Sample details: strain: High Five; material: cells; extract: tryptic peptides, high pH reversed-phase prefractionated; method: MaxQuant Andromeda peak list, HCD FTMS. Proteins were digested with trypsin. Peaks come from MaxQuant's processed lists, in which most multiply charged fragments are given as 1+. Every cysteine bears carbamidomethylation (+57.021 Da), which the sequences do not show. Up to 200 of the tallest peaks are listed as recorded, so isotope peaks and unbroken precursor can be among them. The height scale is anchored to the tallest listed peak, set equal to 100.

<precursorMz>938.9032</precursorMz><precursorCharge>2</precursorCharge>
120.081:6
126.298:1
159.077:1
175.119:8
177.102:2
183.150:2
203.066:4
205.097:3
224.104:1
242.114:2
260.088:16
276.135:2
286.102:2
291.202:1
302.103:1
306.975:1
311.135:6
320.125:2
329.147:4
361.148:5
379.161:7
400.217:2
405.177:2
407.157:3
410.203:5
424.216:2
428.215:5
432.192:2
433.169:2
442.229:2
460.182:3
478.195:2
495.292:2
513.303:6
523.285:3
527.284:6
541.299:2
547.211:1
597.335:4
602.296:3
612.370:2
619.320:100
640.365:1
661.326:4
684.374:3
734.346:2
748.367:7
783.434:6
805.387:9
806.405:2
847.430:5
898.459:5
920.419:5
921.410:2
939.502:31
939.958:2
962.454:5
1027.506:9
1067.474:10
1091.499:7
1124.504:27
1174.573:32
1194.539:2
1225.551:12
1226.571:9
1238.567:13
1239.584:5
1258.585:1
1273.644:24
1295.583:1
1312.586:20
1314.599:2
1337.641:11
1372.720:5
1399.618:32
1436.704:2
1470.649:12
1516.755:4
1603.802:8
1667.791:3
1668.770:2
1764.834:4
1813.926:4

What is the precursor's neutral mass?
Result 1875.792 Da; calc: (m/z − 1.00728) × 2.

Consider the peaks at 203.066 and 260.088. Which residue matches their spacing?
gap=57.022; residue=glycine (G); residue mass=57.021

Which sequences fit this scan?
1) SN(+0.98)GFASSTGFDADPFAER	98%

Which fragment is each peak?
- 120.081: imm. F
- 159.077: internal AS
- 175.119: y1+
- 177.102: internal GF-CO
- 203.066: b2+
- 205.097: internal GF
- 260.088: b3+
- 276.135: internal GFA
- 320.125: internal N(+0.98)GF
- 379.161: a4+
- 407.157: b4+
- 460.182: b5-H2O+
- 478.195: b5+
- 547.211: b6-H2O+
- 602.296: y5-NH3+
- 619.320: y5+
- 734.346: y6+
- 805.387: y7+
- 920.419: y8+
- 1067.474: y9+
- 1124.504: y10+
- 1225.551: y11+
- 1312.586: y12+
- 1399.618: y13+
- 1470.649: y14+

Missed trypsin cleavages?
Missed cleavages: none.